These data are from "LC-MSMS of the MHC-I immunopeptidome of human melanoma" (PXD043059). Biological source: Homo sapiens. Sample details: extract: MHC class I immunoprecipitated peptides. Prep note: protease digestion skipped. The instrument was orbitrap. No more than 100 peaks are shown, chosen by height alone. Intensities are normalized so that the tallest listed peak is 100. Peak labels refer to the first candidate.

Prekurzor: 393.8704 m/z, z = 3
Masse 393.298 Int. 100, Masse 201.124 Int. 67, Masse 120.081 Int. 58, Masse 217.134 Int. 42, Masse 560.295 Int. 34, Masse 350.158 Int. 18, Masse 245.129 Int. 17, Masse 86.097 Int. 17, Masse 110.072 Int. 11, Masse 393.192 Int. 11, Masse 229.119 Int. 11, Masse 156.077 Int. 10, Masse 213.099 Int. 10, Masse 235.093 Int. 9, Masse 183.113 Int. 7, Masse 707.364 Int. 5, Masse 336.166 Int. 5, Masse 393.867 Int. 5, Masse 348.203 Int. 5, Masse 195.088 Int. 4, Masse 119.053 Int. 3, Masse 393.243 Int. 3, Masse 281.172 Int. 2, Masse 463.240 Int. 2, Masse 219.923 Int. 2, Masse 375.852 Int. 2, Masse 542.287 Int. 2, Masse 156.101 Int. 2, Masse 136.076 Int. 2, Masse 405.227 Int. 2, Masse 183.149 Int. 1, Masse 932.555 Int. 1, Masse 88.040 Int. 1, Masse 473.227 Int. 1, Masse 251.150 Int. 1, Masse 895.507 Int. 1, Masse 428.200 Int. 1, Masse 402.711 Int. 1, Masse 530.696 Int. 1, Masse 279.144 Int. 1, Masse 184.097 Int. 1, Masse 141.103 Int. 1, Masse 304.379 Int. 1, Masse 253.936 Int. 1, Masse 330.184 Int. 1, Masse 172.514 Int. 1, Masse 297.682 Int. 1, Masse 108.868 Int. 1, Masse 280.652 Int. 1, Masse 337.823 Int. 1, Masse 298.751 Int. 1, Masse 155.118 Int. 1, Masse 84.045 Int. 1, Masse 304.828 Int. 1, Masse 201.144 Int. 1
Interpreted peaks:
mz,ion
156.077,y1 +H
213.099,y2 +G
350.158,y3 +H
463.240,y4 +I
560.295,y5 +P
280.652,y5++
707.364,y6 +F
402.711,y7++ +P
229.119,b2 +DL
195.088,y2-H2O
88.040,a1
201.124,a2
393.867,precursor+++
217.134,int FP-CO
245.129,int FP
251.150,int IH
348.203,int PIH
405.227,int PIHG
86.097,immonium L/I
110.072,immonium H
120.081,immonium F
Putative peptide: DLFPFPIHGH
Match probability: 0.99
Not ruled out: n/a
Elemental formula: C58H78N14O13
Calculated monoisotopic mass: 1178.5873 Da
Precursor mass error: +1.8 ppm
Cleavages seen: 8 of 9
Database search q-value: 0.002
Source protein: Transcription factor HIVEP2 (HIVEP2, P31629)
Protein positions: 137-146
Organism: Homo sapiens